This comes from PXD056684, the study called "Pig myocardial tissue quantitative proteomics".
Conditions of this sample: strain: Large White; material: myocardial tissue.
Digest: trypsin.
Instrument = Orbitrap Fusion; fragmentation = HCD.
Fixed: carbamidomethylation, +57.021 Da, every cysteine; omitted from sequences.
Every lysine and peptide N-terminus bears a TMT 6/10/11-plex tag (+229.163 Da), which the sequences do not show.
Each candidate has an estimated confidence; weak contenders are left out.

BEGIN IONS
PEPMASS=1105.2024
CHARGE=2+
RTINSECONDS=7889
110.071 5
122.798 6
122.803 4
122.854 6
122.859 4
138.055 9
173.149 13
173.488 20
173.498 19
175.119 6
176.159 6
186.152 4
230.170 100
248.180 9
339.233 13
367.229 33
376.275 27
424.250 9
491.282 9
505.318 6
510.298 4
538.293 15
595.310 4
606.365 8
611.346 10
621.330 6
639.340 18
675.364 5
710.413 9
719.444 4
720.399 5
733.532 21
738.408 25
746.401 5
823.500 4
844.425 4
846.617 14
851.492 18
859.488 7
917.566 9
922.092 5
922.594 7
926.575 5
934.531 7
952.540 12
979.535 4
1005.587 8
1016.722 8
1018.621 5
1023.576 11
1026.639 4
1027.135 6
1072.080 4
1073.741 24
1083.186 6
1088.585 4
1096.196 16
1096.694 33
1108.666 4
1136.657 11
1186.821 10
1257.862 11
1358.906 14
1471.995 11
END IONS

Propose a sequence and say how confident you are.
HGNTVLTALGGILKK, very strong, 99%

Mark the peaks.
Imm-H 110.071
tag ion 230.170
a1 339.233
b1 367.229
y1 376.275
b2 424.250
a3 510.298
b3 538.293
a4 611.346
b4-H2O 621.330
b4 639.340
a5 710.413
b5-H2O 720.399
y2 733.532
b5 738.408
a6 823.500
y3 846.617
b6 851.492
b14²⁺ 917.566
y14²⁺ 922.092
y14²⁺ 13C 922.594
b7-H2O 934.531
b7 952.540
y5 1016.722
b8 1023.576
y6 1073.741
precursor-H2O²⁺ 1096.196
precursor-NH3²⁺ 1096.694
a9 1108.666
b9 1136.657
y7 1186.821
y8 1257.862
y9 1358.906
y10 1471.995

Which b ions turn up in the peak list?
b1, b2, b3, b4, b5, b6, b7, b8, b9 and b14.